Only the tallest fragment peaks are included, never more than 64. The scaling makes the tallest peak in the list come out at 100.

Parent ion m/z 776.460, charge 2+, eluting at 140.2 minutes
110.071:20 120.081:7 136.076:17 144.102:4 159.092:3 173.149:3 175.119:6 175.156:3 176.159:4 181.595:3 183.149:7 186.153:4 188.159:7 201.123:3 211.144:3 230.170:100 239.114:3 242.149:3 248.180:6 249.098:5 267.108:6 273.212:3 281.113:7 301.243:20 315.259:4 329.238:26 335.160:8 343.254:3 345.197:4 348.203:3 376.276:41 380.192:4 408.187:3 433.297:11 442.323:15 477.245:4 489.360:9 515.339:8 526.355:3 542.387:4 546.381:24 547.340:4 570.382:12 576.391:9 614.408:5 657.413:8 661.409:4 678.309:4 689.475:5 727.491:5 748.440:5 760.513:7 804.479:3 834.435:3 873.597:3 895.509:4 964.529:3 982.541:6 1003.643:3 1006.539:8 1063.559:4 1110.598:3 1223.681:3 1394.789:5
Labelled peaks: {"376.276": "y1", "489.360": "y2", "546.381": "y3", "661.409": "y4", "748.440": "y5", "895.509": "y6", "982.541": "y7", "1110.598": "y8", "1223.681": "y9", "329.238": "b1", "442.323": "b2", "570.382": "b3", "657.413": "b4", "804.479": "b5", "1006.539": "b7", "1063.559": "b8", "964.529": "y7-H2O", "301.243": "a1", "542.387": "a3", "120.081": "immonium F", "230.170": "tag ion"}
Proposed peptide: [TMT6plex]-VLQSFSDGLK[TMT6plex] (99%)
Elemental formula: C65[13C]8H120N14[15N]2O20
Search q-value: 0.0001
Residues whose order the peaks leave open: none

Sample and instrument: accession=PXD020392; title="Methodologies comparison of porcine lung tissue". Material from Sus scrofa domesticus was analysed. Recorded for this sample: material: lung tissue; tmt mix: control and hydrogen sulfide inhalation lung samples; fraction: fraction 4. Enzyme used for proteolysis: trypsin. Recorded with HCD fragmentation (instrument: Orbitrap Fusion Lumos).